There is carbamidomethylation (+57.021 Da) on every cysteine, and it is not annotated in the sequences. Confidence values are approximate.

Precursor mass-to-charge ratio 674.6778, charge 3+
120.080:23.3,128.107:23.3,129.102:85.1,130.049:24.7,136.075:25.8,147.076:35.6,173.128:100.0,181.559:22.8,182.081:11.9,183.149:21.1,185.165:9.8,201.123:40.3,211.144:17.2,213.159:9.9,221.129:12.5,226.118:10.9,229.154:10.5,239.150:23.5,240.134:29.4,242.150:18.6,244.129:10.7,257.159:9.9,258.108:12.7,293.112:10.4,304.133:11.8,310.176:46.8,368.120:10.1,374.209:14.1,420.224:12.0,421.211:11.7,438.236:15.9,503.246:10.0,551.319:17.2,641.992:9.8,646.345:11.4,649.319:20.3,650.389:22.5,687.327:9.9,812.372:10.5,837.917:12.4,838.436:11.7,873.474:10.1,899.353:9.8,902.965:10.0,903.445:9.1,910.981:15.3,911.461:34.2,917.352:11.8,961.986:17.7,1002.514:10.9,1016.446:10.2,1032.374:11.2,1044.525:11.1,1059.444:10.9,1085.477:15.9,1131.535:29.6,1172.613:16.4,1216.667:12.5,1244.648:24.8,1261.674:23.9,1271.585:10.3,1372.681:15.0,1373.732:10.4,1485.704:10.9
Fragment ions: y1 (182.081) | y2 (310.176) | y3 (438.236) | y4 (551.319) | y5 (650.389) | y14^2 (837.917) | y15^2 (911.461) | y16^2 (961.986) | b2 (201.123) | b8 (917.352) | b9 (1016.446) | y2-NH3^2 (147.076) | y3-H2O (420.224) | y3-NH3 (421.211) | b8-H2O (899.353) | a2 (173.128) | int DDH (368.120) | immonium F (120.080) | immonium Y (136.075)
Putative peptide: VTFDDHDSVDKIVIQKY
Confidence: very high, 99%
PTMs: none
Monoisotopic mass: 2021.0106 Da
Mass error: +0.5 ppm
Cleavages seen: 10 of 16
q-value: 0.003
Precursor neutral mass: 2021.012 Da
Order not fixed by the main ion series: D4-S8, D10-I12

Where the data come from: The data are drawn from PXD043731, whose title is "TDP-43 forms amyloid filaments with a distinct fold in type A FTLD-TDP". Sample organism: Homo sapiens. Proteins were digested with chymotrypsin. Precursors were fragmented using HCD; instrument: Orbitrap Eclipse.